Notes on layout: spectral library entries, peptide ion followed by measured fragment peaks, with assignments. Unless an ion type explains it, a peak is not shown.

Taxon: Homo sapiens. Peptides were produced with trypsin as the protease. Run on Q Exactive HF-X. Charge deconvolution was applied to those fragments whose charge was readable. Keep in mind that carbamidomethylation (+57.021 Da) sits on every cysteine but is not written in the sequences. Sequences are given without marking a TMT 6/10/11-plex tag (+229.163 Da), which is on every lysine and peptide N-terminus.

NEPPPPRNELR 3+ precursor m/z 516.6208
pico m/z 102.06, int. 19 (imm E)
pico m/z 112.09, int. 13 (imm R-NH3)
pico m/z 158.09, int. 12 (y1-NH3)
pico m/z 175.12, int. 56 (y1)
pico m/z 230.17, int. 93 (whole tag)
pico m/z 288.20, int. 37 (y2)
pico m/z 316.22, int. 5 (a1)
pico m/z 344.21, int. 19 (b1)
pico m/z 417.25, int. 4 (y3)
pico m/z 445.26, int. 19 (a2)
pico m/z 473.26, int. 100 (b2)
pico m/z 570.31, int. 19 (b3)
pico m/z 767.42, int. 18 (y6-NH3)
pico m/z 864.47, int. 31 (y7-NH3)
pico m/z 881.50, int. 9 (y7)
pico m/z 961.52, int. 21 (y8-NH3)
pico m/z 978.55, int. 14 (y8)
pico m/z 1017.57, int. 7 (b7)
pico m/z 1058.58, int. 10 (y9-NH3)
pico m/z 1075.60, int. 45 (y9)
pico m/z 1232.66, int. 17 (a9)
pico m/z 1260.66, int. 17 (b9)
pico m/z 1547.84, int. 61 (precursor)
Confidence: very high